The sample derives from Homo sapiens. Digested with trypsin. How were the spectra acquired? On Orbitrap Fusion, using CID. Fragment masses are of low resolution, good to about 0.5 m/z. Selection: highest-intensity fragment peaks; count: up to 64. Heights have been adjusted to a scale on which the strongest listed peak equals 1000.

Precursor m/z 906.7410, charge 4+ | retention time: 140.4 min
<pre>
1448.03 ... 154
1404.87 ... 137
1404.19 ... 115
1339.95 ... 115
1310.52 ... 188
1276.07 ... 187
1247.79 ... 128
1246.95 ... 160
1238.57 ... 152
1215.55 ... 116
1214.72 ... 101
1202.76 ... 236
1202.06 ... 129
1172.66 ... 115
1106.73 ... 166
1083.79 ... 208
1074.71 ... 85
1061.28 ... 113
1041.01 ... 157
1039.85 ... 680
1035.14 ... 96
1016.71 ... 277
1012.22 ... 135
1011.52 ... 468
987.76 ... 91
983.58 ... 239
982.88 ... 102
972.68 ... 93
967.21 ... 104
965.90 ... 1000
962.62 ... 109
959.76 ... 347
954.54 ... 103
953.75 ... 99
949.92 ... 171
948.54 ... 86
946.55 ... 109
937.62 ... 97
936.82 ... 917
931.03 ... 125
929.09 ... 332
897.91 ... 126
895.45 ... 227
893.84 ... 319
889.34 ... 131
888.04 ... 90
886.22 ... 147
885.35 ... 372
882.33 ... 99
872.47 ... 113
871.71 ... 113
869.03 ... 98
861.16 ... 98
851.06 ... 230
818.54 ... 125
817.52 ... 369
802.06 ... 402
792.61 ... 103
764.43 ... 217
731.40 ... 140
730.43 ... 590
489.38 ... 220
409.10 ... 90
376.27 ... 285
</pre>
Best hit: [TMT6plex]-VC[Carbamidomethyl]EHLNLLEK[TMT6plex]DYFGLLFQESPEQK[TMT6plex] (confidence 0.99)
Mods: a TMT 6/10/11-plex tag on the N-terminus, carbamidomethylation on C2, a TMT 6/10/11-plex tag on K10 and a TMT 6/10/11-plex tag on K24
Elemental formula: C157[13C]12H262N35[15N]3O47S
Mass error: +1.0 ppm
Bond coverage: 8 of 23
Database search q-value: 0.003
Protein match: Band 4.1-like protein 2 (EPB41L2, O43491)
Position in protein: 247-270
Species: Homo sapiens
Precursor neutral mass: 3622.935 Da
Order not fixed by the main ion series: V1-C2, E3-L15, P21-Q23
Labelled peaks: 376.27 is y1 | 489.38 is b2 | 730.43 is y4 | 731.40 is y4 isotope | 764.43 is b15+++ | 802.06 is b16+++ | 817.52 is y5 | 818.54 is y5 isotope | 851.06 is b17+++ | 893.84 is b18+++ | 936.82 is b19+++ | 946.55 is y6 | 954.54 is a6 | 965.90 is y14++ or b20+++ | 1074.71 is y7 | 1083.79 is b23+++ | 1202.06 is b16++ | 1276.07 is b17++ | 1339.95 is b18++ | 1404.19 is b19++ | 1448.03 is b20++ or y10